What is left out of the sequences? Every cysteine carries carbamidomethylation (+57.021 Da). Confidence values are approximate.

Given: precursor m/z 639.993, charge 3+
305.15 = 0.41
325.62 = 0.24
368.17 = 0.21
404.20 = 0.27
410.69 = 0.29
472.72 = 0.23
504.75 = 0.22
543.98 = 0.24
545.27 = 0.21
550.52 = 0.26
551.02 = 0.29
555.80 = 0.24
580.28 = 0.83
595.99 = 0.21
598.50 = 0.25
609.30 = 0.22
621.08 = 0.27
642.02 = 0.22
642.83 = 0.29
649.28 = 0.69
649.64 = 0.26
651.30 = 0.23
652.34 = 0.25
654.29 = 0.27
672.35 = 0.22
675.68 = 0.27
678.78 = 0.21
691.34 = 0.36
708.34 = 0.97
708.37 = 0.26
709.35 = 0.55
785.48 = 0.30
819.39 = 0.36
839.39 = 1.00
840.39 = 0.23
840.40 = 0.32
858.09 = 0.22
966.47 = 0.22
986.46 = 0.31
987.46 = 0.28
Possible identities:
  LAM(ox)LGM(ox)LGLFMQGFATGK [probable]
Modified residues: oxidation on M3 and oxidation on M6 | Molecular formula: C86H140N20O23S3 | Calculated mass: 1916.9562 Da | Matched intensity: 43% | Neutral mass: 1916.957 Da | Residues whose order the peaks leave open: L1-M6, L7-G8, G13-A15, G17-K18
Peak assignments:
305.15	y3
580.28	y6
708.34	y7
839.39	y8
986.46	y9
550.52	y10^2
649.28	b6
819.39	b8
858.09	b16^2
691.34	y7-NH3
840.39	y8+i

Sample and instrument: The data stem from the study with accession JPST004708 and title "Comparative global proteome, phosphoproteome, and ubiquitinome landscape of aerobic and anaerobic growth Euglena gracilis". The sample derives from Euglena gracilis. Experimental condition: strain: NIES-48; material: cells; treatment: anaerobic (sealed, dark, no shaking, 2 days); medium: nitrogen-free modified Cramer-Myers medium pH 3.5; extract: K-epsilon-GG ubiquitin remnant peptide enrichment; method: timsTOF HT, 60 min gradient, DDA. Digested with trypsin. Fragment m/z values are accurate only to about 0.5.